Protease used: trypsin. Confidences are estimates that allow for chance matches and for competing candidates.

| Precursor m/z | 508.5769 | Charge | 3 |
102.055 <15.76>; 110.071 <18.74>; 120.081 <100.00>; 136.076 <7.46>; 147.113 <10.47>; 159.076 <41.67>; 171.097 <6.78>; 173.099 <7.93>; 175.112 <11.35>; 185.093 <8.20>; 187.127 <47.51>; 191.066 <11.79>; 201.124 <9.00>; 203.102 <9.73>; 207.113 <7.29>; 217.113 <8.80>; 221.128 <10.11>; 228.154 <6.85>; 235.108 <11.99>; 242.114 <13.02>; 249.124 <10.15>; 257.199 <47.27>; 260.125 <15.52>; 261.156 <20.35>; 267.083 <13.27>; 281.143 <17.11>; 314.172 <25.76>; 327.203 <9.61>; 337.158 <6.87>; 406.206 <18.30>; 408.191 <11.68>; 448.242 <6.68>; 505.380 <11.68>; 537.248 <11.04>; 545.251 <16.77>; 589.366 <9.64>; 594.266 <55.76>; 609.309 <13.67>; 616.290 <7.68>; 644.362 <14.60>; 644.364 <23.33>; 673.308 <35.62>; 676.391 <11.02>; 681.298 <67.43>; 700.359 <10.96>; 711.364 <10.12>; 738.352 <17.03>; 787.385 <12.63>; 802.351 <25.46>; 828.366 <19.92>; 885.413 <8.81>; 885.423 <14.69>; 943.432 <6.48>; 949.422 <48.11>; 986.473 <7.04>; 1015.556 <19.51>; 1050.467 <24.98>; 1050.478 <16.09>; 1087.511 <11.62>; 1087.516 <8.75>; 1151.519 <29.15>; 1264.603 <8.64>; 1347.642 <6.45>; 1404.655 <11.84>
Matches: {"TGTLTTFEGAHNM[Oxidation]K": "confident, 99%"}
Elemental formula: C64H102N18O23S | Calculated monoisotopic mass: 1522.7086 Da | Intensity explained: 44% | Cleavages seen: 11 of 13 | Neutral mass: 1522.709 Da | Order taken from the database: T1-G2, N12-M13
Identified fragments:
102.055 <15.76> [immonium E]; 110.071 <18.74> [immonium H]; 120.081 <100.00> [immonium F]; 136.076 <7.46> [?]; 147.113 <10.47> [y(1)]; 159.076 <41.67> [b(2)]; 171.097 <6.78> [?]; 173.099 <7.93> [?]; 175.112 <11.35> [?]; 185.093 <8.20> [?]; 187.127 <47.51> [?]; 191.066 <11.79> [?]; 201.124 <9.00> [?]; 203.102 <9.73> [?]; 207.113 <7.29> [?]; 217.113 <8.80> [?]; 221.128 <10.11> [?]; 228.154 <6.85> [?]; 235.108 <11.99> [?]; 242.114 <13.02> [b(3)-H2O]; 249.124 <10.15> [?]; 257.199 <47.27> [?]; 260.125 <15.52> [b(3)]; 261.156 <20.35> [?]; 267.083 <13.27> [?]; 281.143 <17.11> [?]; 314.172 <25.76> [?]; 327.203 <9.61> [?]; 337.158 <6.87> [y(6)^2]; 406.206 <18.30> [?]; 408.191 <11.68> [y(3)]; 448.242 <6.68> [?]; 505.380 <11.68> [?]; 537.248 <11.04> [?]; 545.251 <16.77> [y(4)]; 589.366 <9.64> [?]; 594.266 <55.76> [?]; 609.309 <13.67> [y(6)-CH4SO]; 616.290 <7.68> [y(5)]; 644.362 <14.60> [?]; 644.364 <23.33> [?]; 673.308 <35.62> [y(6)]; 676.391 <11.02> [?]; 681.298 <67.43> [?]; 700.359 <10.96> [?]; 711.364 <10.12> [?]; 738.352 <17.03> [y(7)-CH4SO]; 787.385 <12.63> [?]; 802.351 <25.46> [y(7)]; 828.366 <19.92> [?]; 885.413 <8.81> [?]; 885.423 <14.69> [y(8)-CH4SO]; 943.432 <6.48> [?]; 949.422 <48.11> [y(8)]; 986.473 <7.04> [y(9)-CH4SO]; 1015.556 <19.51> [?]; 1050.467 <24.98> [y(9)]; 1050.478 <16.09> [?]; 1087.511 <11.62> [?]; 1087.516 <8.75> [y(10)-CH4SO]; 1151.519 <29.15> [y(10)]; 1264.603 <8.64> [y(11)]; 1347.642 <6.45> [y(12)-H2O]; 1404.655 <11.84> [y(13)-H2O]
Likely also present: ADFSGMSSGR [z=2] - 406.206 is y(4); 537.248 is y(5); 594.266 is y(6); 681.298 is y(7); 828.366 is y(8)